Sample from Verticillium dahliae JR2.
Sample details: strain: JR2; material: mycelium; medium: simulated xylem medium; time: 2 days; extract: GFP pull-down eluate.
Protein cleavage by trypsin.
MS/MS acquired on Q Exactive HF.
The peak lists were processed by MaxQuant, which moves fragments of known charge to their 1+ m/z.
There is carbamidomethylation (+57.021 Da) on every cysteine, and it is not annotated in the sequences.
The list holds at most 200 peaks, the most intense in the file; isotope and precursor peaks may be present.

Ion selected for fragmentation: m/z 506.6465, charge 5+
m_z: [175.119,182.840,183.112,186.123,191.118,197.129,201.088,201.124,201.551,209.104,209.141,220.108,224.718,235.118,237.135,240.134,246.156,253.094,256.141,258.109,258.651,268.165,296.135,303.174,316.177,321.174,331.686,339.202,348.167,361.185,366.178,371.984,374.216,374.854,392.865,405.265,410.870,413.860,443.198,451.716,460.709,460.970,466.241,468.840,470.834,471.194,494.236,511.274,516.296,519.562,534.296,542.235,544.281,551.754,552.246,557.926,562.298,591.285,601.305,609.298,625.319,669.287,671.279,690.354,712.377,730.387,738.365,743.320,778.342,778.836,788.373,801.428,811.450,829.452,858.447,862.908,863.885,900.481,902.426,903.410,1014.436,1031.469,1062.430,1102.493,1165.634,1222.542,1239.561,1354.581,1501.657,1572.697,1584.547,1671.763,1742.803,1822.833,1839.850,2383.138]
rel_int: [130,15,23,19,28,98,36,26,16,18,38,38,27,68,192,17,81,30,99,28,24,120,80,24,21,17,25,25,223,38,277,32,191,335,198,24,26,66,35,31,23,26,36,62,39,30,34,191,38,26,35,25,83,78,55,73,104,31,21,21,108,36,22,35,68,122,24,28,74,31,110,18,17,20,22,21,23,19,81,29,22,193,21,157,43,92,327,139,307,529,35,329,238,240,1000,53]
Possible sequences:
  GAEVHPVPAVAFDHAENYNHQAR - 99%
Chemical formula: C111H161N35O34
Calculated monoisotopic mass: 2528.1945 Da
Error: +0.6 ppm
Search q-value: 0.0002
Protein match: Cysteine synthase 1 (BJF96_g3152, A0A2J8C8U2)
Position in protein: 140-162
Cleavage: one end was not made by the enzyme
Peaks accounted for:
- y_1, 175.119
- int. PV, 197.129
- int. AE, 201.088
- int. HA, 209.104
- int. VH-CO, 209.141
- int. HP, 235.118
- int. VH, 237.135
- y_2, 246.156
- int. DH, 253.094
- y_4++, 256.141
- b_3, 258.109
- int. VPA, 268.165
- int. PAVA, 339.202
- int. EVH-H2O, 348.167
- int. EVH, 366.178
- y_3, 374.216
- y_10+++, 413.860
- y_7-NH3++, 443.198
- y_7++, 451.716
- a_5, 466.241
- b_5, 494.236
- y_4, 511.274
- y_9++, 551.754
- y_14+++, 557.926
- b_6, 591.285
- y_5, 625.319
- y_11-NH3++, 669.287
- b_7, 690.354
- y_13-NH3++, 778.342
- y_6, 788.373
- b_9, 858.447
- b_17-NH3++, 862.908
- y_7, 902.426
- y_8-NH3, 1014.436
- y_8, 1031.469
- y_9, 1102.493
- y_10-NH3, 1222.542
- y_10, 1239.561
- y_11, 1354.581
- y_12, 1501.657
- y_13, 1572.697
- y_14, 1671.763
- y_15, 1742.803
- y_16-NH3, 1822.833
- y_16, 1839.850
- y_21-H2O, 2383.138